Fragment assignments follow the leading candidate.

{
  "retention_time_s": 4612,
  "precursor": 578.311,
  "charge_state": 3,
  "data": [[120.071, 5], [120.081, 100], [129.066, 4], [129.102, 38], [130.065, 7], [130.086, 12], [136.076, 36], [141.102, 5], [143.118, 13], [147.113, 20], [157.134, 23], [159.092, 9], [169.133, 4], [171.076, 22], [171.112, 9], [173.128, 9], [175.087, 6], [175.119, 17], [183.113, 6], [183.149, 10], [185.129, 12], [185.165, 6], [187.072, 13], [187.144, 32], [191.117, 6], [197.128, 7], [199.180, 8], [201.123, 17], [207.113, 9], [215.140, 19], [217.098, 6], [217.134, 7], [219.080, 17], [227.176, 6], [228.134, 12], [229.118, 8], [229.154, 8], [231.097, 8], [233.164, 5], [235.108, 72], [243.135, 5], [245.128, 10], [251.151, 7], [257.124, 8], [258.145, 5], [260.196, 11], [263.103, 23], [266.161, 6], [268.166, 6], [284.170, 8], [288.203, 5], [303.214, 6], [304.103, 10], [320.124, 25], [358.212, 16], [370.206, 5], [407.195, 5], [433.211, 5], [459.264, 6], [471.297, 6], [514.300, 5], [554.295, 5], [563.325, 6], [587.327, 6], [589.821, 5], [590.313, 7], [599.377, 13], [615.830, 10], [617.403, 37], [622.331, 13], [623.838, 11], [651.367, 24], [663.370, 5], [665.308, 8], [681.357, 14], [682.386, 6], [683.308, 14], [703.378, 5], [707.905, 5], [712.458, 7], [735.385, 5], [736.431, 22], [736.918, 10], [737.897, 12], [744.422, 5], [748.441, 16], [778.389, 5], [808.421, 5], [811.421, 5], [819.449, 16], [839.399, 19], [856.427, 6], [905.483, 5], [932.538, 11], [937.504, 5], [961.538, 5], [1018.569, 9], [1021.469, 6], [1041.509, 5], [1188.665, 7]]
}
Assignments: 147.113 y1+, 260.196 y2+, 187.144 y3++, 617.403 y5+, 748.441 y6+, 185.129 b2+, 129.102 y1-H2O+, 130.086 y1-NH3+, 268.166 b3-H2O+, 157.134 a2+, 358.212 PFL internal, 471.297 PFLL internal, 120.081 immonium F
Peptide: ALTEVEENVMPFLLK
How sure: very strong, 99%
Molecular formula: C79H129N17O24S; Calculated monoisotopic mass: 1731.9117 Da; Matched intensity: 28%; Bonds covered: 6 of 14; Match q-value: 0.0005; Observed mass: 1731.911 Da; Order not fixed by the main ion series: A1-L2, T3-V9, P11-F12
Looks chimeric with: DFGIGAQILHDLGIHK (3+), giving 263.103 b2+, 284.170 y2+, 320.124 b3+, 433.211 b4+, 682.386 y6+, 819.449 y7+

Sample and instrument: The sample material stems from Maribacter sp. MAR_2009_72. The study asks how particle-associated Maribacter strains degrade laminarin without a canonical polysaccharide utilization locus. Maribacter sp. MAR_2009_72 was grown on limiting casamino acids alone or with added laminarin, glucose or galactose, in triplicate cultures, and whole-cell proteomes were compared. Conditions of this sample: strain: MAR_2009_72 (DSM 29384); material: cells; medium: HaHa_100V with 0.3 g/L casamino acids; treatment: galactose; dose: 2 g/L; time: harvest at OD600 0.25. Digestion of the proteins employed trypsin. The measurements used Q Exactive HF as the mass spectrometer and HCD for fragmentation.